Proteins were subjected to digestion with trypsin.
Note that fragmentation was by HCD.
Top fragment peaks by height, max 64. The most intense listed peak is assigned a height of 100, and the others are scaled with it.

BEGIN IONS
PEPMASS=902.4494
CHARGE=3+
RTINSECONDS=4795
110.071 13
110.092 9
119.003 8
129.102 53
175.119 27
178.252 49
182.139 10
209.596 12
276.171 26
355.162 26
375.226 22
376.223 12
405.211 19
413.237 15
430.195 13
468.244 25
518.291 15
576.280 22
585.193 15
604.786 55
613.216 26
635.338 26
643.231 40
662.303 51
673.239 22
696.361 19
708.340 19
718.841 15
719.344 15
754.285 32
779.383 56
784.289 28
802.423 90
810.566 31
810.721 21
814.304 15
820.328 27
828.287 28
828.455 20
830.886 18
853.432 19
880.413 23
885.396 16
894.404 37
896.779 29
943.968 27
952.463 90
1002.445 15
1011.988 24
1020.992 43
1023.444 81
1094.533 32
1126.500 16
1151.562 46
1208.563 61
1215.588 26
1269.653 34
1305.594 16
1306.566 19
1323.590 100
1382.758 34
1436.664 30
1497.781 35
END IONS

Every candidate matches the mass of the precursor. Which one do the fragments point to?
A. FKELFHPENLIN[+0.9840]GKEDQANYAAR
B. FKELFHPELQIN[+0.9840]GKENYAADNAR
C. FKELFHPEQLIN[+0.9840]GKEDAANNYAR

C, namely FKELFHPEQLIN[+0.9840]GKEDAANNYAR.

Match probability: 99%
Interpreted peaks: y1 175.119; y6 708.340; y7 779.383; y8 894.404; y9 1023.444; y10 1151.562; y10 2+ 576.280; y11 1208.563; y11 2+ 604.786; y12 1323.590; y12 2+ 662.303; y13 1436.664; y13 2+ 718.841; y17 2+ 952.463; y18 2+ 1020.992; y19 2+ 1094.533; y21 2+ 1215.588; y22 3+ 853.432; b2 276.171; b3 405.211; b4 518.291; b6 802.423; b10 1269.653; b10 2+ 635.338; b11 1382.758; b12 1497.781; y12-H2O 1305.594; y12-NH3 1306.566; y15-NH3 2+ 830.886; y18-H2O 2+ 1011.988; precursor-NH3 3+ 896.779; int PEQ 355.162; int N[+0.9840]GKE 430.195; int PEQL 468.244; int PEQLIN[+0.9840] 696.361; H immonium 110.071; y13 2+ 13C 719.344